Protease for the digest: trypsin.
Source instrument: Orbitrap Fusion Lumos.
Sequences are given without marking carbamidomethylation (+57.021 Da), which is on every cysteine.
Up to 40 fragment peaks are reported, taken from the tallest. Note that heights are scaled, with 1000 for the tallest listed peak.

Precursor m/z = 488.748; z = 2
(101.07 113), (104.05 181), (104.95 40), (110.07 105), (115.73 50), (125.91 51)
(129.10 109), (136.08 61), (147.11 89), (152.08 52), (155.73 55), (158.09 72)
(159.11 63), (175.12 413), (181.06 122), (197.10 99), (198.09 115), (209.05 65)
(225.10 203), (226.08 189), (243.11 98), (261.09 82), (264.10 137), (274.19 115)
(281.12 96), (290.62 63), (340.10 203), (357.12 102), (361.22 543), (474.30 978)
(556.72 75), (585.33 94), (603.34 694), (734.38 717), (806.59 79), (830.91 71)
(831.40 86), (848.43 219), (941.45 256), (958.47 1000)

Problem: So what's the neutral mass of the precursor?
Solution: The value is 975.481 Da, the product of (m/z − 1.00728) and 2.

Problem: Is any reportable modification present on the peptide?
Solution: Negative.

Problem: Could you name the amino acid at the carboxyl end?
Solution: Arginine (R).

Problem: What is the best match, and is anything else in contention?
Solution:
1) QNMELSVR (0.99)

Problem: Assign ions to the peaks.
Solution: 101.07 -> a1 | 104.05 -> imm(M) | 158.09 -> y1-17 | 175.12 -> y1 | 225.10 -> b2-18 | 226.08 -> b2-17 | 243.11 -> b2 | 261.09 -> internal ME | 274.19 -> y2 | 357.12 -> b3-17 | 361.22 -> y3 | 474.30 -> y4 | 585.33 -> y5-18 | 603.34 -> y5 | 734.38 -> y6 | 831.40 -> y7-17 | 848.43 -> y7

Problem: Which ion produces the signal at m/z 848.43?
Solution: At m/z 848.43: y7, corresponding to the last 7 residues (NMELSVR), charge 1+.

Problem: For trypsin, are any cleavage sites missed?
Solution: No missed sites.

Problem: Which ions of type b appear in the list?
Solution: b2.